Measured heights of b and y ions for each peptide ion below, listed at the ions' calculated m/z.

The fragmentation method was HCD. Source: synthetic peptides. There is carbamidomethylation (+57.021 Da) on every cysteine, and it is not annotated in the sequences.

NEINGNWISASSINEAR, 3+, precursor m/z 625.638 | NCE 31
175.119=100 (y1)
244.093=23 (b2)
246.156=7 (y2)
357.177=5 (b3)
489.242=7 (y4)
528.241=6 (b5)
602.326=2 (y5)
617.315=6 (y11²⁺)
642.284=18 (b6)
689.358=4 (y6)
776.390=17 (y7)
828.363=9 (b7)
847.427=11 (y8)
934.459=17 (y9)
1047.543=3 (y10)
1233.622=8 (y11)

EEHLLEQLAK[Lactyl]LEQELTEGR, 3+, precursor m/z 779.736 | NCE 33
175.119=88 (y1)
232.140=33 (y2)
259.092=15 (b2)
361.183=20 (y3)
396.151=29 (b3)
462.231=34 (y4)
509.235=33 (b4)
575.315=50 (y5)
622.320=39 (b5)
704.357=35 (y6)
751.362=28 (b6)
832.416=59 (y7)
879.421=43 (b7)
961.458=89 (y8)
1063.542=54 (b9)
1074.543=100 (y9)
1263.658=35 (b10)
1274.659=48 (y10)

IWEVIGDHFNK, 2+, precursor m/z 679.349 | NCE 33
147.113=81 (y1)
261.156=21 (y2)
300.171=100 (b2)
408.224=13 (y3)
429.213=63 (b3)
528.282=9 (b4)
529.767=15 (y9²⁺)
545.283=47 (y4)
717.331=73 (y6)
830.416=74 (y7)
929.484=86 (y8)
1058.526=94 (y9)
1244.606=19 (y10)

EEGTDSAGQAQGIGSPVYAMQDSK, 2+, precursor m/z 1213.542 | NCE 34
147.113=12 (y1)
234.145=59 (y2)
259.092=21 (b2)
349.172=40 (y3)
477.230=53 (y4)
608.271=67 (y5)
679.308=89 (y6)
842.371=86 (y7)
1038.492=83 (y9)
1125.525=16 (y10)
1182.546=100 (y11)
1352.651=40 (y13)
1551.747=20 (y15)

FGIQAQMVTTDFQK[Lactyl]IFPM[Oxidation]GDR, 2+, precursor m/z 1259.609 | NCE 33
175.119=61 (y1)
205.097=19 (b2)
290.146=9 (y2)
318.181=37 (b3)
347.167=31 (y3)
446.240=29 (b4)
517.277=40 (b5)
591.255=100 (y5)
645.336=22 (b6)
738.324=79 (y6)
776.376=20 (b7)
851.408=28 (y7)
875.444=14 (b8)
1051.524=20 (y8)
1179.583=12 (y9)
1326.651=17 (y10)
1441.678=14 (y11)
1542.726=19 (y12)
1643.773=36 (y13)
1742.842=20 (y14)
1873.882=13 (y15)

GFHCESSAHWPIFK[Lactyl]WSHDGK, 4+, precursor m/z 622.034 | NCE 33
147.113=26 (y1)
204.134=23 (y2)
319.161=18 (y3)
342.156=10 (b3)
365.169=12 (y6²⁺)
456.220=22 (y4)
537.269=19 (y12³⁺)
543.252=37 (y5)
643.830=28 (y10²⁺)
677.305=100 (b16³⁺)
729.331=39 (y6)
929.448=16 (y7)
1076.516=24 (y8)

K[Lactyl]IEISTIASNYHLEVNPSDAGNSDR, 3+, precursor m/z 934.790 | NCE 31
175.119=42 (y1)
314.207=96 (b2)
377.178=8 (y3)
429.253=2 (b7²⁺)
443.250=100 (b3)
459.699=2 (y9²⁺)
491.221=3 (y4)
548.242=13 (y5)
556.334=11 (b4)
565.309=1 (b10²⁺)
566.255=2 (y11²⁺)
619.279=61 (y6)
643.366=4 (b5)
687.318=9 (y13²⁺)
734.306=4 (y7)
744.414=4 (b6)
755.848=10 (y14²⁺)
821.338=1 (y8)
836.433=4 (b14²⁺)
857.498=9 (b7)
918.391=62 (y9)
937.917=14 (y17²⁺)
973.435=22 (y18²⁺)
1015.567=2 (b9)
1029.977=6 (y19²⁺)
1032.434=38 (y10)
1080.501=23 (y20²⁺)
1092.545=1 (b19²⁺)
1124.017=60 (y21²⁺)
1131.503=25 (y11)
1180.559=18 (y22²⁺)
1213.595=3 (b22²⁺)
1245.081=55 (y23²⁺)
1260.545=35 (y12)
1292.673=1 (b11)
1301.623=9 (y24²⁺)
1373.629=18 (y13)
1429.732=2 (b12)
1510.688=10 (y14)
1673.751=2 (y15)
1787.794=3 (y16)
1874.826=5 (y17)